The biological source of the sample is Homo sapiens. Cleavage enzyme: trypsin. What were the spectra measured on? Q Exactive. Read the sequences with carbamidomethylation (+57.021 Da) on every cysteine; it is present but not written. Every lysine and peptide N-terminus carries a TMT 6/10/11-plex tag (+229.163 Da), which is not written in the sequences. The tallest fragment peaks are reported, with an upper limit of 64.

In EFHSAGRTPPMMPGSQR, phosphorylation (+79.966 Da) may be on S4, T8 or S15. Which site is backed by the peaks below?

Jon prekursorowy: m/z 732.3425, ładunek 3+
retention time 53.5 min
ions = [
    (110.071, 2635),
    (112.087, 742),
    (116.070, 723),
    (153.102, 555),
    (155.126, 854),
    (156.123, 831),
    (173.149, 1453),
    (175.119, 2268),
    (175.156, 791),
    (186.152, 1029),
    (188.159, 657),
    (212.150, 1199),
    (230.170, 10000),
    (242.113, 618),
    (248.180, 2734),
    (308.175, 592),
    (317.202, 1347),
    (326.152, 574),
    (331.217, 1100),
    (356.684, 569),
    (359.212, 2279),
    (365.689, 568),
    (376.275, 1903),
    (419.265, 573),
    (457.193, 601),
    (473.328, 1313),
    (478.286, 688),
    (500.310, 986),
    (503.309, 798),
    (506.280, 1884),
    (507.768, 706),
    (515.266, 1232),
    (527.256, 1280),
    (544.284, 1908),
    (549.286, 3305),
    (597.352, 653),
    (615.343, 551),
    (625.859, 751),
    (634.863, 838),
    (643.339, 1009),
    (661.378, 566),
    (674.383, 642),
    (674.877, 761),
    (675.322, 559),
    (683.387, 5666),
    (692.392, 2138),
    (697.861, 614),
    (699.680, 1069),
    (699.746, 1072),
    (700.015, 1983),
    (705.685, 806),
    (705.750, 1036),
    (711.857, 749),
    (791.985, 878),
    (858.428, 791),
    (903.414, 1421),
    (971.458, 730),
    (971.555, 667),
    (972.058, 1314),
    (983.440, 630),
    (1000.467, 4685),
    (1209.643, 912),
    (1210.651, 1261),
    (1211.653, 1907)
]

The modification is assigned to T8: EFHSAGRT(+79.97)PPMMPGSQR. The ions b4++ at 365.689, b7++ at 507.768 and b6 at 858.428 fit T8 and not S4. The ion evidence from y5 at 544.284, y8 at 903.414 and y9 at 1000.467 matches a modified T8 and not a modification on S15.

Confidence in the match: firm, 98%
Interpreted peaks:
* 110.071 = Imm-H
* 112.087 = Imm-R-NH3
* 175.119 = y1
* 230.170 = tag ion
* 242.113 = int(PGS)
* 326.152 = int(PPM)
* 331.217 = a1
* 356.684 = b4-H2O++
* 359.212 = b1
* 365.689 = b4++
* 457.193 = int(PPMM)
* 478.286 = a2
* 506.280 = b2
* 507.768 = b7++
* 527.256 = y5-NH3
* 544.284 = y5
* 549.286 = b8-H3PO4++
* 615.343 = a3
* 643.339 = b3
* 675.322 = y6
* 699.680 = prec-H3PO4+++
* 700.015 = prec-H3PO4+++ M+1
* 711.857 = b11-H3PO4++
* 858.428 = b6
* 903.414 = y8
* 983.440 = y9-NH3
* 1000.467 = y9